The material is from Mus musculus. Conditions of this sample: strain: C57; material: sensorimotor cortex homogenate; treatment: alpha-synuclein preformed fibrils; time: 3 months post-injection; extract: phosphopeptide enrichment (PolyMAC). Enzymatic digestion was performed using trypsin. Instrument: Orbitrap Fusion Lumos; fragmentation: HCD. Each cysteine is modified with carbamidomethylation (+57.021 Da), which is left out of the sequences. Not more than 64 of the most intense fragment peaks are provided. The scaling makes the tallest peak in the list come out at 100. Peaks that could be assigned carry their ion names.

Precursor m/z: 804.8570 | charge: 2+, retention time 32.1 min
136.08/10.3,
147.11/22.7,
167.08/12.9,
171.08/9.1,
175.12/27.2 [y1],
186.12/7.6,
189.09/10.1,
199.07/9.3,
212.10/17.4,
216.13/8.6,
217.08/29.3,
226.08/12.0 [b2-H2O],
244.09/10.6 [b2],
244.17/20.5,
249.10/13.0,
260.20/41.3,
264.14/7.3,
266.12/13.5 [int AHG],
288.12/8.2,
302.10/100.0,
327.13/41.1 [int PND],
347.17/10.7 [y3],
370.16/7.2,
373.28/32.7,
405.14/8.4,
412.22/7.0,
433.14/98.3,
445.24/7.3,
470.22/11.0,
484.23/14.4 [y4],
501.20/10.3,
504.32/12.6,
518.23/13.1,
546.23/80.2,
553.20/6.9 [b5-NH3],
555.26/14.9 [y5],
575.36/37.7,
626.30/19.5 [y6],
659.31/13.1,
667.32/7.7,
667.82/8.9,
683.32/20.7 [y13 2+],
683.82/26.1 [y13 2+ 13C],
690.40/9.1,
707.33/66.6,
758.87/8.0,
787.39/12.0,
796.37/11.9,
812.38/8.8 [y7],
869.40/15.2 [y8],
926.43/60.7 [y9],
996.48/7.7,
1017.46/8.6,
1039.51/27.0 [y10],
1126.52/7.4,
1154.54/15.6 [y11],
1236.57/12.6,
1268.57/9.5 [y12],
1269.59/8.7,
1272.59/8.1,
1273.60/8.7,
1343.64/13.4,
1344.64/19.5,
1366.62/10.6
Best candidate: ENPNDLGGWAAHGDR
Confidence in the match: strong
Modifications: none | Molecular formula: C67H97N23O24 | Monoisotopic mass: 1607.7077 Da | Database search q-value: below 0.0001 | Taxon: Mus musculus | Measured neutral mass: 1607.699 Da | Order taken from the database: E1-N2, G13-D14